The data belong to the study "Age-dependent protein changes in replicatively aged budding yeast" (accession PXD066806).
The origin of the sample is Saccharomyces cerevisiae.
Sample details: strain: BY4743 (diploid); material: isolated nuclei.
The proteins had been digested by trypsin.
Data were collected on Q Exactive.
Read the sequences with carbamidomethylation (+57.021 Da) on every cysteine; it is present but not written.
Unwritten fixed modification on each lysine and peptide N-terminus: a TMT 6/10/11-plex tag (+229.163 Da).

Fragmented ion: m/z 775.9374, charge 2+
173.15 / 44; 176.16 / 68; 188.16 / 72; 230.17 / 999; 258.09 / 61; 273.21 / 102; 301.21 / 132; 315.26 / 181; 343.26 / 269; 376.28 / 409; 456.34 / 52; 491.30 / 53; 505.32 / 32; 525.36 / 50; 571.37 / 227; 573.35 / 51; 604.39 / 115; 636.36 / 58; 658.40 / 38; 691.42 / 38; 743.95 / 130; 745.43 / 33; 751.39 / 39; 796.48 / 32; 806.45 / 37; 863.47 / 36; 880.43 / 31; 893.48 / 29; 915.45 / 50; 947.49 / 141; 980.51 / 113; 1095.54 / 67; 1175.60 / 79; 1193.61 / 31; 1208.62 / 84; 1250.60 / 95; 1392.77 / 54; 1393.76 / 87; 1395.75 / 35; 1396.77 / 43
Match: IIDSSSDLDK
Match probability: 0.99
Theoretical neutral mass: 1549.8605 Da | Precursor error: -0.2 ppm | Share of listed intensity explained: 68% | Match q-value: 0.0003 | Neutral mass: 1549.860 Da | Residues the ladder does not order: S6-D7
Interpreted peaks:
230.17,cleaved tag
315.26,a(1)
343.26,b(1)
376.28,y(1)
456.34,b(2)
491.30,y(2)
571.37,b(3)
604.39,y(3)
658.40,b(4)
745.43,b(5)
806.45,y(5)
893.48,y(6)
947.49,b(7)
980.51,y(7)
1095.54,y(8)
1175.60,b(9)
1208.62,y(9)